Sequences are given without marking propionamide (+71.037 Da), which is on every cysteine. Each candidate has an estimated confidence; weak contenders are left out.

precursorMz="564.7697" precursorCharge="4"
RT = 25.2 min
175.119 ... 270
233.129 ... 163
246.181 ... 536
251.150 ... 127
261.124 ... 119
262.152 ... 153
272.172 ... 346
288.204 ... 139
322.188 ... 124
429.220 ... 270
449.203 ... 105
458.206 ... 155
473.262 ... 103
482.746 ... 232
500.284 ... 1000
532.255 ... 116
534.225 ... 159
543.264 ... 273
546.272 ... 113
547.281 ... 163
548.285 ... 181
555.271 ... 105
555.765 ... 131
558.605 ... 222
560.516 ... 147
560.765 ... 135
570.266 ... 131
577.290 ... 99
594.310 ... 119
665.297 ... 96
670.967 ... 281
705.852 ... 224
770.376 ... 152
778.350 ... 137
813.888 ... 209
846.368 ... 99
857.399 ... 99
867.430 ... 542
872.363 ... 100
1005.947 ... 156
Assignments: 246.181 (y2); 577.290 (y5); 705.852 (y13++); 770.376 (y14++); 813.888 (y15++); 857.399 (y16++); 429.220 (b4); 543.264 (b5); 846.368 (b8); 570.266 (b10++); 1005.947 (b19++); 670.967 (b19+++); 560.516 (prec-NH3++++); 560.765 (prec-NH3++++ isotope)
Matches:
1) RGSQNSSEHRPPASSTSEDVK [highly likely, 90%]
Modified residues: none
Monoisotopic mass: 2255.0527 Da
Error: -1.3 ppm
Bonds covered: 8 of 20
Source protein: Zinc finger protein 609 (ZNF609, O15014)
Residues: 411-431

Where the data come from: Material from Homo sapiens was analysed. Sample conditions: material: anti-Flag immunoprecipitate from whole-cell lysate; extract: Flag affinity pull-down, SDS-PAGE gel bands. The peptides result from digestion with trypsin. Peptides were fragmented with HCD and the spectra were recorded on Q Exactive HF.